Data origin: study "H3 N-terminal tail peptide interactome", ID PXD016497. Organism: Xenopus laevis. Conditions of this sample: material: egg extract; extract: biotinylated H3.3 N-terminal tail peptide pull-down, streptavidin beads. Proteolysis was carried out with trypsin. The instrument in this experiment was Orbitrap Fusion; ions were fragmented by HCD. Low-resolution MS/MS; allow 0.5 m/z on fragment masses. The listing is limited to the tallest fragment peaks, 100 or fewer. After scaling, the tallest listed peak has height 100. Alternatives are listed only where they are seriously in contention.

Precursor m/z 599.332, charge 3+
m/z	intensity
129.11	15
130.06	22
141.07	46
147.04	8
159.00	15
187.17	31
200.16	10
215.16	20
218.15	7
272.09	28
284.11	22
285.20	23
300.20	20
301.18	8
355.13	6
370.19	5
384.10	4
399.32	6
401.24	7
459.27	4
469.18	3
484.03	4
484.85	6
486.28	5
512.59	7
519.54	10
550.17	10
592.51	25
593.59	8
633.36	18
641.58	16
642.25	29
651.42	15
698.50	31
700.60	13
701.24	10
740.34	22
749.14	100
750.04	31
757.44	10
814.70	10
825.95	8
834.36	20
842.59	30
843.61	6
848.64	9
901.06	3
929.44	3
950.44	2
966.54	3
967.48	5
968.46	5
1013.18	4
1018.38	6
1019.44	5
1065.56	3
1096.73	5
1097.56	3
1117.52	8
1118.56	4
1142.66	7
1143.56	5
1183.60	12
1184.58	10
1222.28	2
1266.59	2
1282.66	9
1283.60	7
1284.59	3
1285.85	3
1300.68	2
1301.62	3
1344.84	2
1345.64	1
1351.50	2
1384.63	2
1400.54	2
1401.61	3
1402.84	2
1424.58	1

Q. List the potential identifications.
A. LWTLVSEQTRLNHAK
Confidence: 0.99

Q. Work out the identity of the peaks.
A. 147.04 [y1] | 218.15 [y2] | 355.13 [y3] | 469.18 [y4] | 967.48 [y8] | 1096.73 [y9] | 1183.60 [y10] | 592.51 [y10^2+] | 1282.66 [y11] | 642.25 [y11^2+] | 698.50 [y12^2+] | 749.14 [y13^2+] | 300.20 [b2] | 401.24 [b3] | 700.60 [b6] | 129.11 [y1-H2O] | 130.06 [y1-NH3] | 200.16 [y2-H2O] | 272.09 [a2] | 486.28 [a4] | 159.00 [immonium W] | 1097.56 [y9 isotope] | 1184.58 [y10 isotope] | 1283.60 [y11 isotope]

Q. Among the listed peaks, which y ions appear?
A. y1, y2, y3, y4, y8, y9, y10, y11, y12 and y13.

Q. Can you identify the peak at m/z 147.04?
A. The ion at m/z 147.04 is y1, corresponding to the last residue (K), charge 1+.

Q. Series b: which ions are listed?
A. b2, b3 and b6.

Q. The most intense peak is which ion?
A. The annotation at m/z 749.14 is y13^2+, which stands for the last 13 residues (TLVSEQTRLNHAK), charge 2+.